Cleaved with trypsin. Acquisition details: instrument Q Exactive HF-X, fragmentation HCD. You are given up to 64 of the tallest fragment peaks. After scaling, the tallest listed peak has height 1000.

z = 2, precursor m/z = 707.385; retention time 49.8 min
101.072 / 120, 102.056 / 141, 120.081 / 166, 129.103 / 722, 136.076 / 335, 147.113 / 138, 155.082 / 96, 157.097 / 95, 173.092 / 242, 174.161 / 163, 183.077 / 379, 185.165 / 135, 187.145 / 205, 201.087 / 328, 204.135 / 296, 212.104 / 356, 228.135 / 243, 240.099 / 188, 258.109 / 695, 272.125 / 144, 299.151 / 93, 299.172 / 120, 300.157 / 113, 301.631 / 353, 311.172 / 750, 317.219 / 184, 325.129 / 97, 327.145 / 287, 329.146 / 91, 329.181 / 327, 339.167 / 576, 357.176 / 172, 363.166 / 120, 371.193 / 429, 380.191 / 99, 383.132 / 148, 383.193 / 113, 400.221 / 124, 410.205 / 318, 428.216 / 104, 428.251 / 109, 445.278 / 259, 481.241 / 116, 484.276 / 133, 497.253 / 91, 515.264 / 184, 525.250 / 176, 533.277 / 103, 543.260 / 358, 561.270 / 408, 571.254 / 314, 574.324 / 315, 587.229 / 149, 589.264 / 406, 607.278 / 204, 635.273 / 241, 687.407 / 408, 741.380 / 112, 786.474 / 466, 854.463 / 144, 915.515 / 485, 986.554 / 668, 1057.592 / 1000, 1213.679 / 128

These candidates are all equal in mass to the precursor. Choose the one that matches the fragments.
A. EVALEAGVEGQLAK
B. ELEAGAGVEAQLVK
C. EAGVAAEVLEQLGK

Option C: EAGVAAEVLEQLGK. How many b and y ions match? 2 for A, 3 for B and 15 for C.

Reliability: very strong, 99%
Peaks accounted for: y1 = 147.113; y2 = 204.135; y3 = 317.219; y4 = 445.278; y5 = 574.324; y6 = 687.407; y7 = 786.474; y8 = 915.515; y9 = 986.554; y10 = 1057.592; y12 = 1213.679; b2 = 201.087; b3 = 258.109; b4 = 357.176; b5 = 428.216; y1-H2O = 129.103; y4-NH3 = 428.251; b2-H2O = 183.077; b3-H2O = 240.099; b4-H2O = 339.167; b5-H2O = 410.205; b6-H2O = 481.241; a1 = 102.056; a2 = 173.092; a4 = 329.181; a5 = 400.221; int GV = 157.097; int AGV = 228.135; int AAE = 272.125; int QLG = 299.172; int AEV = 300.157; int LEQ = 371.193; int LEQL = 484.276; Q immonium = 101.072